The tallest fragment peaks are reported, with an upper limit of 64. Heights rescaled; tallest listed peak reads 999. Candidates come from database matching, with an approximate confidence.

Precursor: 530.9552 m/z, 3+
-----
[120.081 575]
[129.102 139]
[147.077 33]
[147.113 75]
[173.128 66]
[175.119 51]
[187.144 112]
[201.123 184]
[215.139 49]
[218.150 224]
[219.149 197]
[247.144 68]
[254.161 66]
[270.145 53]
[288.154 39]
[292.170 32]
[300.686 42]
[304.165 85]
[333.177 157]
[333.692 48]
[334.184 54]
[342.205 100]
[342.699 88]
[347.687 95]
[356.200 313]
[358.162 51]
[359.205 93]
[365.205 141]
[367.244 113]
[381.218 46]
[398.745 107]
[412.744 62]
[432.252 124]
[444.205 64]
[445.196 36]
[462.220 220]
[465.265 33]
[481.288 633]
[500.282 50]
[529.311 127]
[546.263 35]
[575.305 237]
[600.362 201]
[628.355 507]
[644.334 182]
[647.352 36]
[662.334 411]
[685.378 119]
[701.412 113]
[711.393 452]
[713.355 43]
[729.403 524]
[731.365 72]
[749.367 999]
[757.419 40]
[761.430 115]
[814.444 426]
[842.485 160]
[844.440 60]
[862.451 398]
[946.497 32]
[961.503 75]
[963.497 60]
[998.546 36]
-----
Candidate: RPLNFTLSSLEDAK (99%)
Chemical formula: C70H115N19O23 | Error: +1.5 ppm | Matched intensity: 74% | Bonds covered: 12 of 13 | From protein: Cysteine--tRNA ligase (cysS, B2UQX2) | Neutral mass: 1589.844 Da | Stretches of unproven order: R1-P2
Annotation: y7 (749.367); b4 (481.288); imm. F (120.081); b6 (729.403); b5 (628.355); b6-18 (711.393); y6 (662.334); y8 (862.451); b6-18^2+ (356.200); y5 (575.305); y2 (218.150); y4 (462.220); a5 (600.362); y2-17 (201.123); b7 (842.485); y3 (333.177); b6^2+ (365.205); y1-18 (129.102); b3 (367.244); a6 (701.412); internal TL-28 (187.144); y1 (147.113); b2 (254.161); y4-18 (444.205); b7-18^2+ (412.744); y9 (963.497); y8-18 (844.440); internal LED (358.162); b3-18^2+ (175.119); internal TL (215.139); y5^2+ (288.154); y4-17 (445.196); b9-18 (998.546); b8^2+ (465.265)

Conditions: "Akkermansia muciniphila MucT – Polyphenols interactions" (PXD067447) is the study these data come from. Species: Akkermansia muciniphila ATCC BAA-835. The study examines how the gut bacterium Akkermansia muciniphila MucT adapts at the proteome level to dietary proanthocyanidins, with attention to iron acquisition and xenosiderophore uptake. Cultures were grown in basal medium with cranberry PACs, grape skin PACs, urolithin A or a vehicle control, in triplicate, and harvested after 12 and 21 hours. The sample: strain: MucT (ATCC BAA-835); material: cells; medium: basal medium; treatment: vehicle control; time: 21 h. The protease here was trypsin. Measured on Orbitrap Exploris 480 (HCD).